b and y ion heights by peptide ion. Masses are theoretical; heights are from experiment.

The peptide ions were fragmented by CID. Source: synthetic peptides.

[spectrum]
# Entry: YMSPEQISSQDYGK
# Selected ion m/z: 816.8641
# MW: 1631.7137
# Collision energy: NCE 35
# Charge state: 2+
m/z (Th);int;Annotation
295.111;6;b2
367.198;8;y3
382.143;11;b3
482.225;6;y4
513.249;2;y9²⁺
608.238;4;b5
610.283;4;y5
626.296;58;y11²⁺
669.812;100;y12²⁺
697.315;13;y6
735.332;3;y13²⁺
736.297;8;b6
784.347;59;y7
849.381;18;b7
897.431;20;y8
936.413;4;b8
1023.445;1;b9
1025.490;15;y9
1151.504;3;b10
1154.532;3;y10
1251.585;57;y11
1266.531;8;b11
1338.617;40;y12
1429.594;5;b12
1486.615;2;b13

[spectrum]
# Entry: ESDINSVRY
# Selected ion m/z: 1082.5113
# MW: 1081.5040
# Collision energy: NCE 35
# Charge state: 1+
m/z (Th);int;Annotation
437.251;2;y3
524.283;2;y4
638.326;3;y5
751.410;100;y6
866.437;6;y7
901.437;20;b8
953.469;23;y8

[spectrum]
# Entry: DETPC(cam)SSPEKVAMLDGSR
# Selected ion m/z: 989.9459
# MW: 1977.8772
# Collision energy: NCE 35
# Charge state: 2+
m/z (Th);int;Annotation
319.172;10;y3
346.124;1;b3
434.199;4;y4
547.283;5;y5
553.287;2;y10²⁺
601.814;2;y11²⁺
645.330;4;y12²⁺
651.288;2;b12²⁺
678.324;5;y6
688.846;2;y13²⁺
690.240;3;b6
716.808;2;b13²⁺
749.361;22;y7
768.861;3;y14²⁺
773.350;3;b14²⁺
777.272;3;b7
817.387;100;y15²⁺
830.863;2;b15²⁺
848.429;14;y8
859.374;5;b16²⁺
867.911;36;y16²⁺
874.325;7;b8
902.890;2;b17²⁺
932.432;36;y17²⁺
976.524;11;y9
1003.367;1;b9
1105.567;3;y10
1202.620;49;y11
1230.531;9;b11
1289.652;15;y12
1301.568;14;b12
1376.684;13;y13
1432.608;2;b13
1545.692;4;b14
1633.767;12;y15
1660.719;24;b15
1717.741;1;b16
1804.773;2;b17

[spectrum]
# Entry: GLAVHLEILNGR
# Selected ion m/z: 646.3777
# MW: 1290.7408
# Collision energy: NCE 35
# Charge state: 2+
m/z (Th);int;Annotation
232.140;3;y2
242.150;17;b3
296.184;2;b6²⁺
341.218;5;b4
346.183;15;y3
417.248;1;b8²⁺
459.267;27;y4
473.790;2;b9²⁺
476.272;100;y8²⁺
478.277;34;b5
525.806;34;y9²⁺
530.811;2;b10²⁺
559.322;3;b11²⁺
561.325;36;y10²⁺
572.352;31;y5
591.361;37;b6
617.867;8;y11²⁺
701.394;79;y6
720.404;19;b7
814.478;88;y7
833.488;18;b8
946.572;14;b9
951.537;72;y8
1050.605;8;y9
1060.615;3;b10
1117.636;2;b11
1121.643;2;y10

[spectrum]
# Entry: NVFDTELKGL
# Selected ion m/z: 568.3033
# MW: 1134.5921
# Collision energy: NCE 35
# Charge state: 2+
m/z (Th);int;Annotation
189.123;7;y2
214.119;23;b2
317.218;10;y3
361.187;13;b3
430.302;8;y4
461.748;6;y8²⁺
474.245;5;b8²⁺
476.214;7;b4
502.756;8;b9²⁺
511.282;5;y9²⁺
559.345;57;y5
577.262;2;b5
660.393;9;y6
706.304;7;b6
775.420;19;y7
819.388;13;b7
922.488;100;y8
947.483;18;b8
1004.505;6;b9

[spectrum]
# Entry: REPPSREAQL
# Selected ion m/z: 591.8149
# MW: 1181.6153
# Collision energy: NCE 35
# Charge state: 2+
m/z (Th);int;Annotation
286.151;42;b2
362.198;3;b6²⁺
383.204;3;b3
426.720;11;b7²⁺
449.243;9;y8²⁺
462.238;6;b8²⁺
513.764;3;y9²⁺
526.268;37;b9²⁺
567.289;3;b5
800.426;3;y7
897.479;100;y8
1026.521;11;y9

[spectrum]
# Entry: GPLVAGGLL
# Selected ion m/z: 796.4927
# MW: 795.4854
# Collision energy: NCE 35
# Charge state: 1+
m/z (Th);int;Annotation
268.166;1;b3
367.234;3;b4
430.266;8;y5
438.271;12;b5
495.293;7;b6
529.334;7;y6
552.314;18;b7
665.398;100;b8

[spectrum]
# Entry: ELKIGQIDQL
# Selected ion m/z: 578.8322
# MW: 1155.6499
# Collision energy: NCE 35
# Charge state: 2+
m/z (Th);int;Annotation
243.134;20;b2
260.160;17;y2
335.200;2;b6²⁺
371.229;14;b3
375.187;61;y3
391.742;3;b7²⁺
449.256;12;b8²⁺
457.769;27;y8²⁺
484.313;24;b4
488.271;53;y4
513.285;100;b9²⁺
514.311;63;y9²⁺
541.334;17;b5
616.330;15;y5
669.393;12;b6
673.352;32;y6
782.477;19;b7
786.436;81;y7
897.504;31;b8
914.531;39;y8
1025.563;7;b9

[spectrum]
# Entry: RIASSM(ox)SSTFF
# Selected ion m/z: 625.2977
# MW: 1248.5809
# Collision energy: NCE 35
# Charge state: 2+
m/z (Th);int;Annotation
270.192;4;b2
313.155;32;y2
341.230;9;b3
375.184;4;b7²⁺
414.202;5;y3
428.262;5;b4
469.224;5;b9²⁺
501.234;5;y4
515.294;16;b5
542.758;100;b10²⁺
588.266;9;y5
662.329;16;b6
749.361;11;b7
822.334;2;y7
836.393;18;b8
909.366;5;y8
937.441;58;b9
980.403;2;y9
1084.509;21;b10

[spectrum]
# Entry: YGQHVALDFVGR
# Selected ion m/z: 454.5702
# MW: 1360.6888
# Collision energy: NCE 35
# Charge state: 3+
m/z (Th);int;Annotation
166.108;4;y3²⁺
175.119;4;y1
221.092;4;b2
232.140;44;y2
239.642;13;y4²⁺
243.608;4;b4²⁺
293.143;10;b5²⁺
297.156;18;y5²⁺
328.661;12;b6²⁺
331.209;69;y3
349.151;6;b3
353.698;22;y6²⁺
385.203;32;b7²⁺
389.216;57;y7²⁺
438.751;25;y8²⁺
442.717;100;b8²⁺
478.277;62;y4
486.210;10;b4
507.280;9;y9²⁺
516.251;35;b9²⁺
565.785;15;b10²⁺
571.309;12;y10²⁺
585.278;12;b5
593.304;90;y5
594.296;29;b11²⁺
599.820;47;y11²⁺
656.315;25;b6
706.388;28;y6
769.399;19;b7
777.425;16;y7
884.426;18;b8
1031.495;6;b9

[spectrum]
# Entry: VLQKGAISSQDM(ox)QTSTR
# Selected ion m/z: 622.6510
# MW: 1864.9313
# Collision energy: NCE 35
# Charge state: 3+
m/z (Th);int;Annotation
213.160;7;b2
276.167;11;y2
341.218;6;b3
355.732;2;b7²⁺
363.199;38;y3
370.174;10;y6²⁺
399.248;5;b8²⁺
427.687;21;y7²⁺
442.764;6;b9²⁺
464.246;35;y4
469.313;5;b4
491.717;25;y8²⁺
506.793;23;b10²⁺
526.335;12;b5
535.233;26;y9²⁺
564.306;16;b11²⁺
578.749;91;y10²⁺
592.305;28;y5
597.372;20;b6
635.291;11;y11²⁺
637.824;7;b12²⁺
670.809;2;y12²⁺
699.320;5;y13²⁺
701.853;27;b13²⁺
710.456;100;b7
739.340;22;y6
752.377;37;b14²⁺
763.367;10;y14²⁺
795.893;10;b15²⁺
797.488;27;b8
827.397;49;y15²⁺
846.417;7;b16²⁺
854.367;51;y7
884.520;17;b9
982.426;9;y8
1012.579;10;b10
1069.458;4;y9
1127.605;4;b11
1156.490;2;y10
1274.641;1;b12